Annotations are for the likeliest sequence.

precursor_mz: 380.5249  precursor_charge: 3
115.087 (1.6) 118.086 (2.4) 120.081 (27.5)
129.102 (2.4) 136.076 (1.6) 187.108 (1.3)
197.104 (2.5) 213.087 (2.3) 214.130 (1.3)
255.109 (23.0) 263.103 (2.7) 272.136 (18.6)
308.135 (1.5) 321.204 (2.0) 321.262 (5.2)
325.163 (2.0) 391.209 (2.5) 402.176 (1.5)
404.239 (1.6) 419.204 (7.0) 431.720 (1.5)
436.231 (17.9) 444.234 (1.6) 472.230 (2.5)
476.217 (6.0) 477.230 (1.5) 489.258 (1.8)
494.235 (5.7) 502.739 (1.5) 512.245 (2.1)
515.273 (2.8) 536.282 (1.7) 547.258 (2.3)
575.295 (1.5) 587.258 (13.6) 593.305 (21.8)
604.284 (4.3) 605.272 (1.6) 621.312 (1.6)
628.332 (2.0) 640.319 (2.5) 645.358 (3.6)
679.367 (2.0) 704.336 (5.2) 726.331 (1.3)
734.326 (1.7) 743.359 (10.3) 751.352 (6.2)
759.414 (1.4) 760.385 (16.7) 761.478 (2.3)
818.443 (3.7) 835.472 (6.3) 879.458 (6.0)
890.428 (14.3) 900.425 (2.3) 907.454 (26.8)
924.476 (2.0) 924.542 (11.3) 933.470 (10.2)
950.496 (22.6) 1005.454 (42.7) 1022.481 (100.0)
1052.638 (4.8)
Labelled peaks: {"y1": 118.086, "y4": 536.282, "y5": 593.305, "b2": 272.136, "b3": 419.204, "b4": 547.258, "b5": 604.284, "b6": 760.385, "b7": 907.454, "b8": 1022.481, "y5-H2O": 575.295, "y6-NH3": 704.336, "b2-NH3": 255.109, "b3-NH3": 402.176, "b5-NH3": 587.258, "b6-NH3": 743.359, "b7-NH3": 890.428, "b8-NH3": 1005.454, "b8-H2O(2+)": 502.739, "a3": 391.209, "a7": 879.458, "GR internal": 214.130, "FD internal": 263.103, "RFQG internal": 489.258, "imm(F)": 120.081}
Rank 1: DRFQGRFDV (almost certain)
Calculated mass: 1138.5520 Da
Explained intensity: 70%
Protein's organism: Homo sapiens
Precursor neutral mass: 1138.553 Da
Residues the ladder does not order: D1-R2

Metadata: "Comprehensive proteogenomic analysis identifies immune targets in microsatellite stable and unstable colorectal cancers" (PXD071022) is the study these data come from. Source organism: Homo sapiens. The sample: material: primary tumor tissue (colon); clinical group: colorectal adenocarcinoma; extract: HLA class I peptides (W6/32 immunoprecipitation). There was no protease digestion in this experiment. The experiment used Orbitrap Ascend as its mass spectrometer.